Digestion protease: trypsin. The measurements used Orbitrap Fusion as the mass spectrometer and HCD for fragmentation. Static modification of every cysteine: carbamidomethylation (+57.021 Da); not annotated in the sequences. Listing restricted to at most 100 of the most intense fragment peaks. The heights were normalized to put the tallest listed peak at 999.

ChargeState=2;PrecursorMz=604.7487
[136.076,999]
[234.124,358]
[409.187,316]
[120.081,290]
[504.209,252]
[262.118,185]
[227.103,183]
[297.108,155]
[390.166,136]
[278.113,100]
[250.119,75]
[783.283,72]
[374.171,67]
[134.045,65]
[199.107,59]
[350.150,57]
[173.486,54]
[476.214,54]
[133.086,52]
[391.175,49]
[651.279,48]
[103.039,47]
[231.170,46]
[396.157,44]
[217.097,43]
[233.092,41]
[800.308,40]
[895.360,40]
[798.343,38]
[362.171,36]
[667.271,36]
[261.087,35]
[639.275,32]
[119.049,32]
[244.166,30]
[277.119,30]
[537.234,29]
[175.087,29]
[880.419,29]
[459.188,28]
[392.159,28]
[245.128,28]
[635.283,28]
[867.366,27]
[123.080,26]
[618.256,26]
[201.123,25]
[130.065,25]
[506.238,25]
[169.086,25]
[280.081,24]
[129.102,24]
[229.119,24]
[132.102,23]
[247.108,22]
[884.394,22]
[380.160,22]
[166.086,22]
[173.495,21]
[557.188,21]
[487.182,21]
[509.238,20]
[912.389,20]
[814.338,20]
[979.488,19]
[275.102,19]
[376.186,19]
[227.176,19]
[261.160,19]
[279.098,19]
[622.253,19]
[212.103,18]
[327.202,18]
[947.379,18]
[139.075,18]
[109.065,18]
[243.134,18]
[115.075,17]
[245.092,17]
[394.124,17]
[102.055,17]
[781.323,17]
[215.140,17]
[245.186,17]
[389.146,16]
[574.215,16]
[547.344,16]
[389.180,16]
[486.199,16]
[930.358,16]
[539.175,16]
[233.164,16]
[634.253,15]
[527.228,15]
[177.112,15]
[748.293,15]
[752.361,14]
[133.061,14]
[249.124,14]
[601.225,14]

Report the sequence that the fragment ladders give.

Neutral precursor mass: 1207.483 Da, from m/z 604.7487 at charge 2+.

For the y series, read from the C-terminus and start from water plus a proton (19.018):
y1 134.045: +115.027 = D
y2 297.108: +163.063 = Y
y4 574.215: +277.107 = a gap consistent with N + Y
y6 800.308: +226.093 = a gap consistent with E + P
y7 947.379: +147.071 = F
Subtracting the last y ion from MH+: 261.11 = a gap consistent with F + N

b ions, from the N-terminus, starting at a proton (1.007):
b2 262.118: +261.111 = a gap consistent with F + N
b3 409.187: +147.069 = F
b4 506.238: +97.051 = P
b5 635.283: +129.045 = E
b6 798.343: +163.060 = Y
b7 912.389: +114.046 = N
What is left from the last b ion to MH+ less water: 278.09 = a gap consistent with D + Y, or F + M, or M + M(+15.99)

The steps fix <gap 261.111>FPEYNYD, where a mass stands for residues that they leave open.

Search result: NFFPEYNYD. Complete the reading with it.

- NF: calculated 261.111, observed 261.111
Total: 1207.482 Da calculated, 1207.483 Da from the precursor.

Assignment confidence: very high
Ion assignments: [(102.055, "E immonium"), (120.081, "F immonium"), (134.045, "y1"), (136.076, "Y immonium"), (199.107, "internal PE-CO"), (227.103, "internal PE"), (234.124, "a2"), (245.092, "b2-NH3"), (245.128, "internal FP"), (250.119, "internal YN-CO"), (262.118, "b2"), (278.113, "internal YN"), (279.098, "y2-H2O"), (297.108, "y2"), (374.171, "internal FPE"), (390.166, "internal PEY"), (391.175, "b3-H2O"), (392.159, "b3-NH3"), (394.124, "y3-NH3"), (409.187, "b3"), (504.209, "internal PEYN"), (506.238, "b4"), (537.234, "internal FPEY"), (557.188, "y4-NH3"), (574.215, "y4"), (618.256, "b5-NH3"), (635.283, "b5"), (667.271, "internal PEYNY"), (781.323, "b6-NH3"), (783.283, "y6-NH3"), (798.343, "b6"), (800.308, "y6"), (884.394, "a7"), (895.360, "b7-NH3"), (912.389, "b7"), (930.358, "y7-NH3"), (947.379, "y7")]